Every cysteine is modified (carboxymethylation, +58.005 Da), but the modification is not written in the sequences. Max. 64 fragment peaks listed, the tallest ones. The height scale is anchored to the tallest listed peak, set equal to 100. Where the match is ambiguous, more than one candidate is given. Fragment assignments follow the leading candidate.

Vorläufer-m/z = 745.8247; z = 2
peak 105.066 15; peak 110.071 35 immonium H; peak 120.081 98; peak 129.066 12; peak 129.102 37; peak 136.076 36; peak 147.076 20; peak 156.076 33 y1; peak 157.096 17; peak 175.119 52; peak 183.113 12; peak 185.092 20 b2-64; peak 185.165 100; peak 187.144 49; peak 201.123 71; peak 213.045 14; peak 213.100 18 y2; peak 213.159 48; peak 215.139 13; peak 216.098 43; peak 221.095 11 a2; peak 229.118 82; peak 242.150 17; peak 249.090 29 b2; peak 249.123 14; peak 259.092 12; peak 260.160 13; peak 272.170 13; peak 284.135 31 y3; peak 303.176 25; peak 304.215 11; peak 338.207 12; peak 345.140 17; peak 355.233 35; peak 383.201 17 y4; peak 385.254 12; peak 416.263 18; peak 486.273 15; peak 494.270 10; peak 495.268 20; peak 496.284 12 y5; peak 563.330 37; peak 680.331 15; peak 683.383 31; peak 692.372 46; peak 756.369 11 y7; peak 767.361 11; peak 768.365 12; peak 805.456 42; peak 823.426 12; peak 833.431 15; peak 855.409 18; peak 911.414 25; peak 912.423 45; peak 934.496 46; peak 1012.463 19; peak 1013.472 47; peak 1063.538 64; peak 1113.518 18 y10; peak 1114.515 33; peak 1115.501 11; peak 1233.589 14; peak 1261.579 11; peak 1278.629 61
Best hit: M(ox)TEEEVEMLVAGH, probability 0.90
Mods: oxidation on M1 | Monoisotopic mass: 1489.6429 Da | Precursor mass error: -5.4 ppm | Intensity explained: 13% | Neutral mass: 1489.635 Da

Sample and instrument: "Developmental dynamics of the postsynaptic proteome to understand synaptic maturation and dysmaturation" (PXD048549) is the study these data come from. The study covers Callithrix jacchus and Mus musculus. Digestion enzyme: trypsin. Instrument = Q Exactive HF-X; fragmentation = HCD.